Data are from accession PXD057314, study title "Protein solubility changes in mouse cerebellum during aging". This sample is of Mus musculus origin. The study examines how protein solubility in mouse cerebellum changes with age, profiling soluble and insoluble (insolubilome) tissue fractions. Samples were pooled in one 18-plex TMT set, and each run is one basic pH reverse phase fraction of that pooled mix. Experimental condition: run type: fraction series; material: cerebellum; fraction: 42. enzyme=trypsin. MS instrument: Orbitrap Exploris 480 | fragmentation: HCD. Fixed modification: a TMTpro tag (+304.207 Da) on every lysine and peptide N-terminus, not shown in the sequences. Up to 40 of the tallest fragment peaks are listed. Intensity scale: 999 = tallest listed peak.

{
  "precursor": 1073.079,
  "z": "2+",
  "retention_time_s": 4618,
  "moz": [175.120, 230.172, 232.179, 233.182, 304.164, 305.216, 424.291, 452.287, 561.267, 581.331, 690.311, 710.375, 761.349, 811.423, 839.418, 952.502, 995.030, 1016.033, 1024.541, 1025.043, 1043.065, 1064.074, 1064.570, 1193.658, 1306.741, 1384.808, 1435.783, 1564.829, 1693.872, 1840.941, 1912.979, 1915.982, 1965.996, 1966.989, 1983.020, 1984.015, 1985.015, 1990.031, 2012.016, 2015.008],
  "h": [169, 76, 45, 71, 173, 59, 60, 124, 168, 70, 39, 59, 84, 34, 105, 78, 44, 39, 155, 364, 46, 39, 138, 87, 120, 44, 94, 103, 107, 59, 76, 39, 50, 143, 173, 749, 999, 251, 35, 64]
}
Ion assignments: 175.12 (y1+) | 304.16 (y2+) | 561.27 (y4+) | 690.31 (y5+) | 761.35 (y6+) | 1193.66 (y7+) | 1306.74 (y8+) | 1435.78 (y9+) | 1564.83 (y10+) | 1693.87 (y11+) | 452.29 (b1+) | 581.33 (b2+) | 710.38 (b3+) | 839.42 (b4+) | 952.50 (b5+) | 1384.81 (b6+) | 424.29 (a1+) | 811.42 (a4+) | 1064.07 (p-H2O++) | 1064.57 (p-NH3++) | 305.22 (tag ion)
Proposed peptide: FEEEIKAEQEER
Conf.: near certain
PTMs: only the fixed ones; Formula: C81[13C]14H151N19[15N]4O32; Bond coverage: 10 of 11; Species: Mus musculus; Order not shown by the fragments: Q9-E10